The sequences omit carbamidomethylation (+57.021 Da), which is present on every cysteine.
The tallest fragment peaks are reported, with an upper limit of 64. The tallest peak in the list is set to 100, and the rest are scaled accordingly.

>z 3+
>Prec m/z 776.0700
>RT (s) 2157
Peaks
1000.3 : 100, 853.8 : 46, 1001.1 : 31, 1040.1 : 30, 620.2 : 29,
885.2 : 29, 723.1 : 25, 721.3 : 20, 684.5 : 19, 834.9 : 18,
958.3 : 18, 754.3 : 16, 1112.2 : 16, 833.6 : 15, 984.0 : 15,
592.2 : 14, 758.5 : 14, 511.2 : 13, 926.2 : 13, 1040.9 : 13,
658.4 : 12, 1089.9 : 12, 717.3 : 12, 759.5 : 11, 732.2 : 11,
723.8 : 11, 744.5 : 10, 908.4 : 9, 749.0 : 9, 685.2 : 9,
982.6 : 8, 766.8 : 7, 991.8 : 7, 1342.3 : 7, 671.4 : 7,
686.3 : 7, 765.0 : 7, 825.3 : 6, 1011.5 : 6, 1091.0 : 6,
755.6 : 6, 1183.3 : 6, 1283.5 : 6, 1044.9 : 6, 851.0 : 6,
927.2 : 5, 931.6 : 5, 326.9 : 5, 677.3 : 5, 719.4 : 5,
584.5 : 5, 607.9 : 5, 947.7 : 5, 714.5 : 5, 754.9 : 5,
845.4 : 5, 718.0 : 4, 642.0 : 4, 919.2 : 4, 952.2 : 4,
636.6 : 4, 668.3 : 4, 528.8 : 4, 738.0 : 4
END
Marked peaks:
511.2  y4
885.2  y7
984.0  y8
1112.2  y9
1183.3  y10
684.5  y12++
825.3  y15++
853.8  y16++
1000.3  y19++
326.9  b4
620.2  b7
677.3  b8
958.3  b11
607.9  b14++
1342.3  b15
721.3  b16++
834.9  b18++
908.4  b19++
592.2  y10++ or a7
Possible sequences:
1) ASPAPPVGPALGQAQVNIM[Oxidation]GFCK, 0.90
Modifications: oxidation on M19
Matched intensity: 48%
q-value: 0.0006
Source protein: Large ribosomal subunit protein uL11 (rplK, A0A2T5IJA7)
Location: 18-40
Organism: Trichococcus patagoniensis
Precursor neutral mass: 2325.188 Da
Stretches of unproven order: A1-A4, P5-V7, P9-L11, G12-Q13, N17-I18, G20-K23

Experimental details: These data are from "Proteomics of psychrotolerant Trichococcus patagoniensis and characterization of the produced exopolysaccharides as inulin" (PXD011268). The sample under study is from Trichococcus patagoniensis. Sample details: strain: DSM 18806T; material: cells; treatment: growth at 30 °C; extract: French press lysate, in-gel tryptic digest; fraction: gel slice d. Digest: trypsin. Which instrument and fragmentation? LTQ Orbitrap and CID. Fragment m/z values are accurate only to about 0.5.